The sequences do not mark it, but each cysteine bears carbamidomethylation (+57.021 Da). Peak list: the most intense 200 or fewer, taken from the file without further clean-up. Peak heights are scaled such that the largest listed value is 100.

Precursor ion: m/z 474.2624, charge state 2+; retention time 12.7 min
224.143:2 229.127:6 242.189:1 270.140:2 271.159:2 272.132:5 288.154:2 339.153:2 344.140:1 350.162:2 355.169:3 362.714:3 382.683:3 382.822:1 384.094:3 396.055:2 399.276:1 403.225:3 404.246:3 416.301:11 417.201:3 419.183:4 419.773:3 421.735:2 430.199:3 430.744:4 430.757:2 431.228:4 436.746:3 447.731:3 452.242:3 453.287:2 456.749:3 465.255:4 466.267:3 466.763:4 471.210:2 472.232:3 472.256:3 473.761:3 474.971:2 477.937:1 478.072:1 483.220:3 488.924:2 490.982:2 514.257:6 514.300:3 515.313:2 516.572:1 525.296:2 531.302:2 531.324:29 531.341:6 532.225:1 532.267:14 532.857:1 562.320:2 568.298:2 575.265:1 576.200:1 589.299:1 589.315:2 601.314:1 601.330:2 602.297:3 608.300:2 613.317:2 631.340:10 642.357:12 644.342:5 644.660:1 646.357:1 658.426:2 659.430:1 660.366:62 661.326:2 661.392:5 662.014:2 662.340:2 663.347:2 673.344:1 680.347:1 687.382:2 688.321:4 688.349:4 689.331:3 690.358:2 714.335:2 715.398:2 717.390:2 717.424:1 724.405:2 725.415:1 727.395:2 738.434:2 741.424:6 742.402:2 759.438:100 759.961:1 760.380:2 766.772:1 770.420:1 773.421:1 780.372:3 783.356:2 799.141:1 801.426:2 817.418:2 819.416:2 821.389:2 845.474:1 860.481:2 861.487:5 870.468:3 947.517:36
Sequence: STVEDRLK 0.99
Modified residues: none
Formula: C39H70N12O15
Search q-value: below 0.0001
Peak annotations: 416.301 -> y3, 531.324 -> y4, 660.366 -> y5, 759.438 -> y6, 860.481 -> y7, 430.744 -> y7++, 288.154 -> b3, 417.201 -> b4, 532.225 -> b5, 688.321 -> b6, 801.426 -> b7, 399.276 -> y3-NH3, 514.300 -> y4-NH3, 642.357 -> y5-H2O, 741.424 -> y6-H2O, 742.402 -> y6-NH3, 421.735 -> y7-H2O++, 270.140 -> b3-H2O, 465.255 -> parent-H2O++, 947.517 -> parent, 514.257 -> internal-EDRL

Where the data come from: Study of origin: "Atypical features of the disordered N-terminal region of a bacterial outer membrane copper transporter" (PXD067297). The sample derives from Caulobacter vibrioides NA1000. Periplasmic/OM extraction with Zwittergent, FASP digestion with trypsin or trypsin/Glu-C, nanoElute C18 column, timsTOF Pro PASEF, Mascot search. The sample: strain: NA1000; medium: PYE. Proteolytic enzyme: trypsin. Instrument = timsTOF Pro.